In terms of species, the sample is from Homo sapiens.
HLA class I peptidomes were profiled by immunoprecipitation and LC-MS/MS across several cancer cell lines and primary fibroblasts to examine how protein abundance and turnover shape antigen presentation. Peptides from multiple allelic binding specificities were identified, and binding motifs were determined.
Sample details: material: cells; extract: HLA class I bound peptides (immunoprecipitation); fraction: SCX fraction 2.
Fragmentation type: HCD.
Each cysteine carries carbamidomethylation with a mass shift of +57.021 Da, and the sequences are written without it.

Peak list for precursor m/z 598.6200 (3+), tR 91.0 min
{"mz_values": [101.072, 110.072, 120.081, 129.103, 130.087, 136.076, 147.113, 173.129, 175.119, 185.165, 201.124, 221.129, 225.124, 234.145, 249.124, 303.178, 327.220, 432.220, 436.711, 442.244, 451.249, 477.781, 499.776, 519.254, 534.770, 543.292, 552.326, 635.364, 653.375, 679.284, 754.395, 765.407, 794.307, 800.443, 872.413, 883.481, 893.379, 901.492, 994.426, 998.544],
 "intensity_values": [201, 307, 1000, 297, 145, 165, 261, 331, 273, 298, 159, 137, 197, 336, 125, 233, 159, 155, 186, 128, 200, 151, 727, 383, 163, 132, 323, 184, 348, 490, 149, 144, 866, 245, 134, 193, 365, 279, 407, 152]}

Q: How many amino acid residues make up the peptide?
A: 16 residues long.

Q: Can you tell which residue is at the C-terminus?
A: Arginine, R.

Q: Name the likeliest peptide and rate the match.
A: ARVPQTFTVDCSQ(deam)AGR (0.90)

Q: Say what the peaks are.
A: 175.12 (y1) | 303.18 (y3) | 432.22 (y4) | 519.25 (y5) | 679.28 (y6) | 794.31 (y7) | 893.38 (y8) | 994.43 (y9) | 552.33 (b5) | 653.38 (b6) | 800.44 (b7) | 901.49 (b8) | 451.25 (b8^2) | 635.36 (b6-H2O) | 883.48 (b8-H2O) | 442.24 (b8-H2O^2) | 173.13 (int. TV-CO) | 201.12 (int. TV) | 221.13 (int. TF-CO) | 249.12 (int. TF) | 101.07 (Q immonium) | 120.08 (F immonium)